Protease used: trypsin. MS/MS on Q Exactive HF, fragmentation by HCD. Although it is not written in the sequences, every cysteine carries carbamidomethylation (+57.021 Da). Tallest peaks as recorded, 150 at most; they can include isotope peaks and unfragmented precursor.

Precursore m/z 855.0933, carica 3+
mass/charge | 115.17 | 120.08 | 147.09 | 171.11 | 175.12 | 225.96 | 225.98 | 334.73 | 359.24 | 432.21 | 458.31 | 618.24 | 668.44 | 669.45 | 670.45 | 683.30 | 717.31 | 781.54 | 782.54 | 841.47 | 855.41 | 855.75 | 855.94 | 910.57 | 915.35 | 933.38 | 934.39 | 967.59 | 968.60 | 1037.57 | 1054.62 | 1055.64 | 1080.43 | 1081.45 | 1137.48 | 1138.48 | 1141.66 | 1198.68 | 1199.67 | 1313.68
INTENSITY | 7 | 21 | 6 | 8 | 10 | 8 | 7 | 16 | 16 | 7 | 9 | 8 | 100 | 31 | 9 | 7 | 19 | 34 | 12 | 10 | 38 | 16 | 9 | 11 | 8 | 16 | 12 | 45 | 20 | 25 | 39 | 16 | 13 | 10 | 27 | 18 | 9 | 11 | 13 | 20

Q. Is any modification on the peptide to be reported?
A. No, none to report.

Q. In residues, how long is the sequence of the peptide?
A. The peptide has 24 residues.

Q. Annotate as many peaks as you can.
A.
* 175.12 = y1
* 359.24 = y3
* 458.31 = y4
* 668.44 = y6
* 334.73 = y6(2+)
* 781.54 = y7
* 910.57 = y8
* 967.59 = y9
* 1054.62 = y10
* 1141.66 = y11
* 1198.68 = y12
* 1313.68 = y13
* 618.24 = b5
* 717.31 = b6
* 933.38 = b8
* 1080.43 = b9
* 1137.48 = b10
* 683.30 = b12(2+)
* 915.35 = b8-H2O
* 171.11 = int(GL)
* 120.08 = immonium F
* 669.45 = y6 M+1
* 670.45 = y6 M+2
* 782.54 = y7 M+1
* 968.60 = y9 M+1
* 1138.48 = b10 M+1

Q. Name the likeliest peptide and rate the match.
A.
* MFSHDVSEFGLDGSSGELPLVAIR [confident, 99%]

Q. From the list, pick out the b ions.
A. b5, b6, b8, b9, b10 and b12.

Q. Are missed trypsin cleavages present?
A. Missed cleavages: none.

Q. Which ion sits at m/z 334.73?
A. The signal at m/z 334.73 is annotated y6(2+): the last 6 residues (PLVAIR), charge 2+.

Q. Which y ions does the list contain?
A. y1, y3, y4, y6, y7, y8, y9, y10, y11, y12 and y13.